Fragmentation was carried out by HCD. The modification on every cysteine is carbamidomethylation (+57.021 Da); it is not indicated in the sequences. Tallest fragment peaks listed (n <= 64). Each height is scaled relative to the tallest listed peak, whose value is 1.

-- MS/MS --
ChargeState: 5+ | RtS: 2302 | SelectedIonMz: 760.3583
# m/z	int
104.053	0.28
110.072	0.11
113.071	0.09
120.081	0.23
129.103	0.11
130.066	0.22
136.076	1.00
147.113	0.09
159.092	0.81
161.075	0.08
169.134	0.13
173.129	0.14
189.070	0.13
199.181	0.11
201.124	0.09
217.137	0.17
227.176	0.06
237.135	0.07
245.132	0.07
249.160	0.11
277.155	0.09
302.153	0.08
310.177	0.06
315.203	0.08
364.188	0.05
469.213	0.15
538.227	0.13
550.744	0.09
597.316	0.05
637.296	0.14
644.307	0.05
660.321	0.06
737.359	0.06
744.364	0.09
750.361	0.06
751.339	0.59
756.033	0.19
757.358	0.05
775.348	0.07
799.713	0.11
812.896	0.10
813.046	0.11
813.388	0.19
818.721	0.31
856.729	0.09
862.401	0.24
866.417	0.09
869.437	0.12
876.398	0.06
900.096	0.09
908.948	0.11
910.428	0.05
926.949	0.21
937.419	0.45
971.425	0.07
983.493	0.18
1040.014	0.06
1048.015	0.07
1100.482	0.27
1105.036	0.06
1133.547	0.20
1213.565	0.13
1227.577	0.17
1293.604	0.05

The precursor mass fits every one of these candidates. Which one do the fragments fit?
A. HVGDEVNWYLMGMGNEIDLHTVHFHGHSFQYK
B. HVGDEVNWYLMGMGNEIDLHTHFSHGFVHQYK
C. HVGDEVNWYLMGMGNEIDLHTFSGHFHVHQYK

A (HVGDEVNWYLMGMGNEIDLHTVHFHGHSFQYK).

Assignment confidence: 99%
Ion assignments: 136.076 -> immonium Y, 159.092 -> immonium W, 751.339 -> b7, 937.419 -> b8, 818.721 -> y21(3+), 104.053 -> immonium M, 1100.482 -> b9, 862.401 -> y22(3+), 120.081 -> immonium F, 926.949 -> y15(2+), 1133.547 -> y19(2+), 756.033 -> y19(3+), 983.493 -> y16(2+), 217.137 -> internal-LM-CO, 1227.577 -> y21(2+), 469.213 -> b8(2+), 637.296 -> b6, 173.129 -> internal-TV-CO, 1213.565 -> b10, 538.227 -> b5, 189.070 -> internal-MG, 869.437 -> y14(2+), 110.072 -> immonium H, 129.103 -> y1-H2O, 249.160 -> internal-YL-CO, 799.713 -> y20(3+), 812.896 -> y13(2+), 201.124 -> internal-TV, 550.744 -> b9(2+), 866.417 -> y7, 147.113 -> y1, 744.364 -> y12(2+), 277.155 -> internal-YL, 900.096 -> y23(3+), 161.075 -> internal-MG-CO, 302.153 -> internal-LMG, 1048.015 -> y17(2+), 245.132 -> internal-LM, 237.135 -> b2, 310.177 -> y2, 1105.036 -> y18(2+), 644.307 -> y10(2+)